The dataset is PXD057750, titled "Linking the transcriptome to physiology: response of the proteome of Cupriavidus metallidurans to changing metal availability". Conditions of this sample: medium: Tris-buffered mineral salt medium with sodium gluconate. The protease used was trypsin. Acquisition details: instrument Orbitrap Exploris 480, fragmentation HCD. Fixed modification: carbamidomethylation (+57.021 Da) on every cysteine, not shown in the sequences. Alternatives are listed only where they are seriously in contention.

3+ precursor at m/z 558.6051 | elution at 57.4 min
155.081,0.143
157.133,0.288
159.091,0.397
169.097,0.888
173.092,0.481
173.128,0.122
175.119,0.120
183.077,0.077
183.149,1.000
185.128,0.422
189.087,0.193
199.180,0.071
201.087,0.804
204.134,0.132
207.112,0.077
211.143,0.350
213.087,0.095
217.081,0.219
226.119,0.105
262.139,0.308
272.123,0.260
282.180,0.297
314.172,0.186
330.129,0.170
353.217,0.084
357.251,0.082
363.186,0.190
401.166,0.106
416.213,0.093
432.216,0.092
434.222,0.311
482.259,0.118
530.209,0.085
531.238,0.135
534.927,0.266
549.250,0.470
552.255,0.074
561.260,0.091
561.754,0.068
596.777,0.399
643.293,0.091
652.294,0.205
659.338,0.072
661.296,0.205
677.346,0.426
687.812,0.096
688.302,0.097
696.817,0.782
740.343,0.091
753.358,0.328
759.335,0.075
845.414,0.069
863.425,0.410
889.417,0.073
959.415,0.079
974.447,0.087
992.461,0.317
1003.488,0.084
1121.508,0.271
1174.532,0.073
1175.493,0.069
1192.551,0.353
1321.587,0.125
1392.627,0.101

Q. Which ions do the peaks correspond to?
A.
ion	m/z
y2 +DK	262.139
y3 +T	363.186
y4 +A	434.222
y5 +D	549.250
y6 +K	677.346
y7 +W	863.425
y7++	432.216
y8 +E	992.461
y9 +E	1121.508
y9++	561.260
y10 +A	1192.551
y10++	596.777
y11 +E	1321.587
y11++	661.296
y12 +A	1392.627
y12++	696.817
y13++ +L	753.358
y14+++ +P	534.927
b2 +AP	169.097
b3 +L	282.180
b4 +A	353.217
b5 +E	482.259
y3-H2O++	173.092
y4-H2O	416.213
y5-H2O	531.238
y6-H2O	659.338
y7-H2O	845.414
y8-H2O	974.447
y9-H2O++	552.255
y10-H2O	1174.532
y11-H2O++	652.294
y12-H2O++	687.812
y12-NH3++	688.302
internal LA-CO	157.133
internal AE-H2O	183.077
internal PL-CO	183.149
internal LA	185.128
internal TD-CO	189.087
internal AE	201.087
internal PL	211.143
internal TD	217.081
internal AEA	272.123
internal LAE	314.172
internal EAE	330.129
internal AEAE	401.166
Imm-W	159.091

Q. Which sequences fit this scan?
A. APLAEAEEWKDATDK 99%